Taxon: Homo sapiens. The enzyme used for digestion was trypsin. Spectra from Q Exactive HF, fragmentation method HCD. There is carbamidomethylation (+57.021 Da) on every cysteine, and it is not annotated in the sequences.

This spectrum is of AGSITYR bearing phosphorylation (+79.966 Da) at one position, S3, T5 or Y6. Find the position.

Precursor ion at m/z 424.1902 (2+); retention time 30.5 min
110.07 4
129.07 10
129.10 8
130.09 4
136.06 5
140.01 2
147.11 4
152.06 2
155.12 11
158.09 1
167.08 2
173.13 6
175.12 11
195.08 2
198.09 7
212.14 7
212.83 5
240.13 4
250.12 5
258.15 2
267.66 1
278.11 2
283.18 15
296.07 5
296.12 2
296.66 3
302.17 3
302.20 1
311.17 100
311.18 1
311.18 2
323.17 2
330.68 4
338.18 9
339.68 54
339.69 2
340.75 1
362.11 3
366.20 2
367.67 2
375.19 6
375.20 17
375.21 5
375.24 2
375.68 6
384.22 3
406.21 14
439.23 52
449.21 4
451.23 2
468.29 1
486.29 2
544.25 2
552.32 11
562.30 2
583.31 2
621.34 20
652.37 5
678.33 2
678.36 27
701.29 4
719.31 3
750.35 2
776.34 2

Ion(s) b3+ at 296.07, y3+ at 439.23 and y4+ at 552.32: match for S3, no match for T5. Compatible with y2+ at 338.18, y3+ at 439.23 and y4+ at 552.32: S3. Not compatible: Y6. It sits on S3: AGS[Phospho]ITYR.

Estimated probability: 99%
Annotation:
m/z 311.17: b4-H3PO4+
m/z 339.68: y6-H3PO4++
m/z 439.23: y3+
m/z 678.36: y6-H3PO4+
m/z 621.34: y5-H3PO4+
m/z 375.20: precursor-H3PO4++
m/z 175.12: y1+
m/z 552.32: y4+
m/z 129.07: b2+
m/z 338.18: y2+
m/z 198.09: b3-H3PO4+
m/z 296.07: b3+
m/z 719.31: y5+
m/z 776.34: y6+
m/z 158.09: y1-NH3+
m/z 267.66: y4-H2O++